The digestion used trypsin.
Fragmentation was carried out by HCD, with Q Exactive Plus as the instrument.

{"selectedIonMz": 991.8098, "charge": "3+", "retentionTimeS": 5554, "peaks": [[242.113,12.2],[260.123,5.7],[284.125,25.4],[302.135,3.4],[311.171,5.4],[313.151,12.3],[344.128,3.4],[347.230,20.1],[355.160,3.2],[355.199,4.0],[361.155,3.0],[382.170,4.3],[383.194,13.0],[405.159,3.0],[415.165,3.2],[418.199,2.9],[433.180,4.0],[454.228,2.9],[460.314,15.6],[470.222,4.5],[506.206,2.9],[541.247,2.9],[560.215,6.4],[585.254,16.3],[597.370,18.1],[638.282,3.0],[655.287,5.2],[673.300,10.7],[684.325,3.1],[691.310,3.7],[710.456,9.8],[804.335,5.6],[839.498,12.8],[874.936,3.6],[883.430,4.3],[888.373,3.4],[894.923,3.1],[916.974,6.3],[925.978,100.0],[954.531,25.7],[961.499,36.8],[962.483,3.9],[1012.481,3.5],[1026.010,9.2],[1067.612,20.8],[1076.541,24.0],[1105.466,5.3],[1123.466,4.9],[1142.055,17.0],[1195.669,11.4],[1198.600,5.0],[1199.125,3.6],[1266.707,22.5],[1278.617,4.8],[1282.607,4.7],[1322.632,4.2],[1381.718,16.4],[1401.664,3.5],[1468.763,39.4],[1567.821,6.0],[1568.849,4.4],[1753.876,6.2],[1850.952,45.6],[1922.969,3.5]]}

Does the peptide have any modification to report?
Yes. Present: carbamidomethylation on C6.

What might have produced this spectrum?
TASASC(cam)LMTEAPGEVSDAQLDELHLSIK [0.99]

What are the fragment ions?
242.113 (b3-H2O) | 260.123 (b3) | 284.125 (int(PGE)) | 302.135 (int(TEA)) | 313.151 (b4-H2O) | 347.230 (y3) | 355.160 (int(EAPG)) | 361.155 (int(SC(cam)L)) | 383.194 (int(PGEV)) | 405.159 (int(C(cam)LM)) | 418.199 (b5) | 460.314 (y4) | 470.222 (int(PGEVS)) | 506.206 (int(C(cam)LMT)) | 560.215 (b6-H2O) | 585.254 (int(PGEVSD)) | 597.370 (y5) | 673.300 (b7-H2O) | 691.310 (b7) | 710.456 (y6) | 804.335 (b8-H2O) | 839.498 (y7) | 916.974 (y17-H2O 2+) | 925.978 (y17 2+) | 954.531 (y8) | 961.499 (y18 2+) | 1026.010 (y19 2+) | 1067.612 (y9) | 1076.541 (y20 2+) | 1105.466 (b11-H2O) | 1123.466 (b11) | 1142.055 (y21 2+) | 1195.669 (y10) | 1198.600 (y22 2+) | 1266.707 (y11) | 1278.617 (y23 2+) | 1381.718 (y12) | 1468.763 (y13) | 1567.821 (y14) | 1753.876 (y16) | 1850.952 (y17)